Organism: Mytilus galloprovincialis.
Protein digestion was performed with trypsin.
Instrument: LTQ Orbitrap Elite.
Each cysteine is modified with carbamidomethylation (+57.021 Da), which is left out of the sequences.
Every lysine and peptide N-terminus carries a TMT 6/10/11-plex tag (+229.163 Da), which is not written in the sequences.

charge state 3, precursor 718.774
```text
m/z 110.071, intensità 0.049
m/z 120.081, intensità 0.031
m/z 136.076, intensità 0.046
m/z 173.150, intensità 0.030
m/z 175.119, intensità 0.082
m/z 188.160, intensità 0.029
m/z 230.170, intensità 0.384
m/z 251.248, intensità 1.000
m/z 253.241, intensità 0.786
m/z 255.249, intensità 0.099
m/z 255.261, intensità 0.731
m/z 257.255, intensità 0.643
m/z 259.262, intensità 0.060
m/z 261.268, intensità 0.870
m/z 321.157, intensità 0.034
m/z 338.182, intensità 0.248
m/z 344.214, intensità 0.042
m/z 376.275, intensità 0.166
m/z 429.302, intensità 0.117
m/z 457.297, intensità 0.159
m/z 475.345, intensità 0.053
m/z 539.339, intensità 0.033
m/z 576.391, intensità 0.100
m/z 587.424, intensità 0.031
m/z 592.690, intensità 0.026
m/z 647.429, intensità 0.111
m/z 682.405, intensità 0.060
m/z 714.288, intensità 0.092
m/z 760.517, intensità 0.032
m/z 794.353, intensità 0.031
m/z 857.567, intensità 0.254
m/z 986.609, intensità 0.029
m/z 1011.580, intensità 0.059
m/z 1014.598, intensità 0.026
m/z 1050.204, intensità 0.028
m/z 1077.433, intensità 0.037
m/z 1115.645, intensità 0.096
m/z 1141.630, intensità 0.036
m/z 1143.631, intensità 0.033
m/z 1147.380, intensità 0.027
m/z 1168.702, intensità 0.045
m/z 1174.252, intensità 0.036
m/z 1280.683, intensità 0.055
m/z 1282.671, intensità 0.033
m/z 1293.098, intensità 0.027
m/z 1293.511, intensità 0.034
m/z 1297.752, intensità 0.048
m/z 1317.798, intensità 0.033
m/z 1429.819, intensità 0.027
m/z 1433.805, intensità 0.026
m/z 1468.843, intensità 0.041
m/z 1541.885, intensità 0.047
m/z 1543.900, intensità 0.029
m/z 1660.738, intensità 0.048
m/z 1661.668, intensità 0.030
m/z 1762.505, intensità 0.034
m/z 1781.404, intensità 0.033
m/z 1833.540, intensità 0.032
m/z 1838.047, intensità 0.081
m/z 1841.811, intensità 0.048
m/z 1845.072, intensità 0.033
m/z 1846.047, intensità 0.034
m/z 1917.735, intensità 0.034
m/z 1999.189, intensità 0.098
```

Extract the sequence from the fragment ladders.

The 3+ precursor at m/z 718.774 corresponds to a neutral mass of 2153.300 Da.

We read the y series from the C-terminus, starting from water plus a proton (19.018):
y1 376.275: +357.257 = K(+229.16)
y2 475.345: +99.070 = V
y3 576.391: +101.046 = T
y4 647.429: +71.038 = A
y5 760.517: +113.088 = L/I
y6 857.567: +97.050 = P
y7 986.609: +129.042 = E
y8 1115.645: +129.036 = E
Last y ion to MH+: 1038.66 = unidentified residues

b ladder from the N-terminus, baseline proton = 1.007:
b? 344.214: +343.207 = perhaps N, or G + G, after taking off the terminal +229.16
b? 457.297: +113.083 = L/I
b? 682.405: +225.108 = a gap that fits P + Q (order open)
b? 1168.702: +486.297 = a gap that fits E + K(+229.16) (order open)
b? 1297.752: +129.050 = E

b 682.405 plus y 1115.645 differs from the neutral mass plus two protons by 357.26 = K(+229.16)

These singly charged ions give only part of the sequence: (343.207 Da)L(225.108 Da)KEEPLATVK. Leu and Ile weigh the same, so both are written L.

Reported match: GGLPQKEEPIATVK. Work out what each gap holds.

343.207 Da is (+229.16)-GG, whose residues add up to 343.206.
225.108 Da is PQ, whose residues add up to 225.111.
The peptide's calculated mass is 2153.303 Da.

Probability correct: 0.99
Peak assignments: 230.170 (cleaved tag), 344.214 (b2+), 376.275 (y1+), 429.302 (a3+), 457.297 (b3+), 475.345 (y2+), 576.391 (y3+), 647.429 (y4+), 682.405 (b5+), 760.517 (y5+), 857.567 (y6+), 986.609 (y7+), 1115.645 (y8+), 1168.702 (b7+), 1297.752 (b8+)